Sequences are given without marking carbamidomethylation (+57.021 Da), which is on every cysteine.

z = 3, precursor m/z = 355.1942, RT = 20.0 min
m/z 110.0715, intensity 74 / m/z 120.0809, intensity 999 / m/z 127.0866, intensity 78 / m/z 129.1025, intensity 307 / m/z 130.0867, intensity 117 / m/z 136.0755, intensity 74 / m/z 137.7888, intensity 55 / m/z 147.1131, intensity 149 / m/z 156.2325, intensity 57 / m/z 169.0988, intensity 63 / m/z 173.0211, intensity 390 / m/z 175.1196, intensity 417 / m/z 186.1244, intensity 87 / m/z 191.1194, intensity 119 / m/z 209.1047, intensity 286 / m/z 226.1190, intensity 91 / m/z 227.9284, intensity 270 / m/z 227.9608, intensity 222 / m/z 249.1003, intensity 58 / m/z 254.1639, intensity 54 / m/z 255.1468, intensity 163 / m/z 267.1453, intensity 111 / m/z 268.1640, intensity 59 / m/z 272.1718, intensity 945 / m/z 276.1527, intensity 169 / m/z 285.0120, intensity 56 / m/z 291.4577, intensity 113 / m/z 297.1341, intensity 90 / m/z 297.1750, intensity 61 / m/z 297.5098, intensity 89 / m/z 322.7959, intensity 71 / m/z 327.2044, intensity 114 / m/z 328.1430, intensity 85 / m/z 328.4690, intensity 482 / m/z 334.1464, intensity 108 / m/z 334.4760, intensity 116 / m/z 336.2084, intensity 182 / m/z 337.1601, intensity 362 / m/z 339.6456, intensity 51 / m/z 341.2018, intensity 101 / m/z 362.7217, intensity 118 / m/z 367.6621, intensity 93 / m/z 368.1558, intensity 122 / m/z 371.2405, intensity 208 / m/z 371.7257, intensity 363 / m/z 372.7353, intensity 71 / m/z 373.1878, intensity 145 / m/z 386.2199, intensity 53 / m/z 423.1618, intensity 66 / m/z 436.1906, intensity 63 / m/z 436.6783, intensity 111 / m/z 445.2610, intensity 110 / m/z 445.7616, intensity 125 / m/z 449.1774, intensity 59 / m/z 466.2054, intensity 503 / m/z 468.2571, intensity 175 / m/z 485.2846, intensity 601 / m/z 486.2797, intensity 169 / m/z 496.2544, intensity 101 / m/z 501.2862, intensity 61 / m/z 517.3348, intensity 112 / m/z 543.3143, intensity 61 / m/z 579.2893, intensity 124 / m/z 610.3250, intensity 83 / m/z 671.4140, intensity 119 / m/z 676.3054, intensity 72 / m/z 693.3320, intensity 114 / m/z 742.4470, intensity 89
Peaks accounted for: 175.1196 y1+; 272.1718 y2+; 371.2405 y3+; 186.1244 y3++; 485.2846 y4+; 209.1047 b2+; 337.1601 b3+; 466.2054 b4+; 579.2893 b5+; 693.3320 b6+; 254.1639 y2-H2O+; 255.1468 y2-NH3+; 468.2571 y4-NH3+; 449.1774 b4-NH3+; 676.3054 b6-NH3+; 327.2044 internal INV; 110.0715 Imm-H
Putative peptide: AHQEINVPR
P(correct): 0.99
Not ruled out: none found
Mods: none
Formula: C45H74N16O14
Backbone bonds with an ion: 7 of 8
Precursor neutral mass: 1062.561 Da

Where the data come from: Organisms in this study: Mus musculus and Heterocephalus glaber. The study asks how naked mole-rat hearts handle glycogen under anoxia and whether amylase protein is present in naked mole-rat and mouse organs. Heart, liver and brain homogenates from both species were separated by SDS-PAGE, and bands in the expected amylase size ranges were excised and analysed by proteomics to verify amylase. Sample conditions: extract: in-gel tryptic digest. The digesting enzyme was trypsin. Instrument: Orbitrap Exploris 480 (fragmentation by HCD).